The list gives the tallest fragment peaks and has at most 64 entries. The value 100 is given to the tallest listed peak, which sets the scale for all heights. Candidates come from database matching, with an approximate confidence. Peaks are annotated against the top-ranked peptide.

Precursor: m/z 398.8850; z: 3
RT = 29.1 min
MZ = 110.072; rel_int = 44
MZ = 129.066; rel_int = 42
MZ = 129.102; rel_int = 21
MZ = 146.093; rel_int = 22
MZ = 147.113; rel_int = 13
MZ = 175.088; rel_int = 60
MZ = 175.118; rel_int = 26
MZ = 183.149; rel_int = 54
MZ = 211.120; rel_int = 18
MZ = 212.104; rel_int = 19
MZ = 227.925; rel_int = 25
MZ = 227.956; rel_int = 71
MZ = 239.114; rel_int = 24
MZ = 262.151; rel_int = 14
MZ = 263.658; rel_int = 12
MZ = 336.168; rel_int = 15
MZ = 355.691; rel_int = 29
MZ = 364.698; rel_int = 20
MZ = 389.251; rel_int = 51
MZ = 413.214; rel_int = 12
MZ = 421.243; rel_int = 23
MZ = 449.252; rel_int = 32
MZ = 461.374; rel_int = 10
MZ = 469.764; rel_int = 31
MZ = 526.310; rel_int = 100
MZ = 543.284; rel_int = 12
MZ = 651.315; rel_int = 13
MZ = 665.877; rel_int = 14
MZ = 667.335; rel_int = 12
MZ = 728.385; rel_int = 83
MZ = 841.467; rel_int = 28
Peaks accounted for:
m/z 175.118: y1 +R
m/z 389.251: y3 +TL
m/z 526.310: y4 +H
m/z 263.658: y4^2
m/z 728.385: y5 +W[+15.9949]
m/z 364.698: y5^2
m/z 841.467: y6 +I
m/z 469.764: y7^2 +P
m/z 355.691: y5-18^2
m/z 239.114: b2-18
m/z 336.168: b3-18
m/z 449.252: b4-18
m/z 110.072: imm(H)
Proposed peptides:
- QQPIW[+15.9949]HTLR - very likely, 90%
PTMs: oxidation on W5 | Elemental formula: C54H83N17O14 | Mass error: +2.2 ppm | Intensity explained: 52% | Cleavages seen: 6 of 8 | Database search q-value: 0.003 | Precursor neutral mass: 1193.633 Da

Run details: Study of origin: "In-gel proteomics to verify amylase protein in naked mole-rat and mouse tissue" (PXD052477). Species listed for the study: Mus musculus and Heterocephalus glaber. Experimental condition: extract: in-gel tryptic digest. Digestion was done with trypsin. Measured on Orbitrap Exploris 480 (HCD).